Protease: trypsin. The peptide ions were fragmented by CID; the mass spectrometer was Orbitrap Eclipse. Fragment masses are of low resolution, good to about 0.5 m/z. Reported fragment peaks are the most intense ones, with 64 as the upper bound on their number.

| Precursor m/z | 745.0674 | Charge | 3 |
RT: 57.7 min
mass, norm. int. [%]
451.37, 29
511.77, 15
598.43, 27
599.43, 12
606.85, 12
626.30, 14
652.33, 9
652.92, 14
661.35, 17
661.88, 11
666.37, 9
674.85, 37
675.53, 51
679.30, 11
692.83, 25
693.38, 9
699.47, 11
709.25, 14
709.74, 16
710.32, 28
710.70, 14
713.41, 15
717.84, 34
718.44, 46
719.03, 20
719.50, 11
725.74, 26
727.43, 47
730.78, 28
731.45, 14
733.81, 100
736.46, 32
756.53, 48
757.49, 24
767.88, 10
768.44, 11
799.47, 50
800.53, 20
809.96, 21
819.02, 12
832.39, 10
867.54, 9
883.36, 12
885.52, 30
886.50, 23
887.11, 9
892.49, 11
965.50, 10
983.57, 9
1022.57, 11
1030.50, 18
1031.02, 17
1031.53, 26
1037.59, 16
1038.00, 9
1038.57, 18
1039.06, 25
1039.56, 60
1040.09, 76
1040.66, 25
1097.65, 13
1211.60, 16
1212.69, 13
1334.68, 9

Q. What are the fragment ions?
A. 451.37 is y1 +K[TMTpro] | 598.43 is y2 +F | 699.47 is y3 +T | 756.53 is y4 +G | 885.52 is y5 +E | 1022.57 is y6 +H | 661.35 is y9++ +ANN | 717.84 is y10++ +L | 799.47 is b4 | 983.57 is b6 +LA | 1097.65 is b7 +N | 1211.60 is b8 +N | 674.85 is b9++ +H | 767.88 is b11++ +EG | 867.54 is y5-H2O | 599.43 is y2 iso1 | 757.49 is y4 iso1 | 800.53 is b4 iso1 | 1212.69 is b8 iso1

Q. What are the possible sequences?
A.
1. [TMTpro]-HELDLANNHEGTFK[TMTpro] 99%

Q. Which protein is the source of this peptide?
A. Outer membrane stress sensor protease DegS (KY5_2774, A0A291Q840), residues 701 to 714.

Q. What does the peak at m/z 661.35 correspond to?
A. The peak at m/z 661.35 is assigned to y9++, which represents the last 9 residues (ANNHEGTFK), charge 2+.

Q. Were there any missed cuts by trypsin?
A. Missed sites: 0.

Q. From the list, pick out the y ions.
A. y1, y2, y3, y4, y5, y6, y9 and y10.